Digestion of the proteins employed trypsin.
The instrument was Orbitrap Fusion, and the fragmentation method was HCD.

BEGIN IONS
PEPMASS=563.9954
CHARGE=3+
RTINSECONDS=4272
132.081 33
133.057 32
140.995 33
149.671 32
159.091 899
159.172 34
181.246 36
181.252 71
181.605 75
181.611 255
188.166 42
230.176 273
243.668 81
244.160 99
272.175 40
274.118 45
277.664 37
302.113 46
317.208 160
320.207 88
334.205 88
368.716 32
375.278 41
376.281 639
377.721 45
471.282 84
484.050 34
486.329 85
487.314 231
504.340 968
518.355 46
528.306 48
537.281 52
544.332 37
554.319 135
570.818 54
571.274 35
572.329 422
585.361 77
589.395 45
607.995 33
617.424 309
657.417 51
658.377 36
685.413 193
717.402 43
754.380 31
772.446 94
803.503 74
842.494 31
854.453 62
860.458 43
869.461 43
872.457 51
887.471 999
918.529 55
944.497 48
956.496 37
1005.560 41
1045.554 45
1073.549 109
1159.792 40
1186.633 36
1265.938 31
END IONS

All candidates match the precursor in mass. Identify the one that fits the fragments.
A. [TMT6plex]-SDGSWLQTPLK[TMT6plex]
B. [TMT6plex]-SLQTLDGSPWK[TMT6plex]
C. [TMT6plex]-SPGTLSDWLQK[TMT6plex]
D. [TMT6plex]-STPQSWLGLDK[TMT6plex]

Answer: C
Matching b and y ions: 2 for A, 2 for B, 14 for C and 2 for D.

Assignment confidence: 99%
Peaks accounted for: 376.28: y1, 504.34: y2, 617.42: y3, 803.50: y4, 918.53: y5, 1005.56: y6, 317.21: b1, 471.28: b3, 572.33: b4, 685.41: b5, 772.45: b6, 887.47: b7, 1073.55: b8, 1186.63: b9, 486.33: y2-18, 487.31: y2-17, 244.16: y2-17^2, 554.32: b4-18, 869.46: b7-18, 544.33: a4, 657.42: a5, 1045.55: a8, 274.12: internal DW-28, 302.11: internal DW, 571.27: internal PGTLSD, 159.09: imm W